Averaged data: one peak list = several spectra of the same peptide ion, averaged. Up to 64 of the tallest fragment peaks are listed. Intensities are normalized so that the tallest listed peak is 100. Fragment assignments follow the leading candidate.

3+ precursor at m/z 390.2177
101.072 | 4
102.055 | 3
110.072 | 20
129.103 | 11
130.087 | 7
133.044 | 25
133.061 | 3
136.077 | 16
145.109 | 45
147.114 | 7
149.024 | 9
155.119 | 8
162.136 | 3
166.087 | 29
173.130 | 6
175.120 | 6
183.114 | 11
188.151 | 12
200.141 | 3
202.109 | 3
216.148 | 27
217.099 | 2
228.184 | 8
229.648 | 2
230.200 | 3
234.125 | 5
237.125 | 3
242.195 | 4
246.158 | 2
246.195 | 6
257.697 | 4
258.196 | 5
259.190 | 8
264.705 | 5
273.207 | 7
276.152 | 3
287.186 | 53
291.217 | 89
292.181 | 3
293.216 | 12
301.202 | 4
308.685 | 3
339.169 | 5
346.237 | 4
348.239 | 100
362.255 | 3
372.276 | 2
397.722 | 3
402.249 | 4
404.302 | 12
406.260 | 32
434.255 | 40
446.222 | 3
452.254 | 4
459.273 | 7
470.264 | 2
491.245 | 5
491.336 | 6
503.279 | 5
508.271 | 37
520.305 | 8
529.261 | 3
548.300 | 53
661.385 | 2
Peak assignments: 291.217 is y1, 348.239 is y2, 508.271 is y3, 216.148 is b1, 287.186 is b2, 434.255 is b3, 548.300 is b4, 661.385 is b5, 273.207 is y1-H2O, 491.245 is y3-NH3, 188.151 is a1, 259.190 is a2, 406.260 is a3, 520.305 is a4, 133.044 is C(cam) immonium, 145.109 is cleaved tag
Interpretation: (itraq4)-AAFNIC(cam)GK(itraq4)
Confidence in the match: 99%
Molecular formula: C46[13C]6H85N13[15N]2O13S
Monoisotopic mass: 1167.6314 Da
Bonds covered: 7 of 7
Residues whose order the peaks leave open: none

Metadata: The sample is from Plasmodium falciparum. Fragmented by HCD.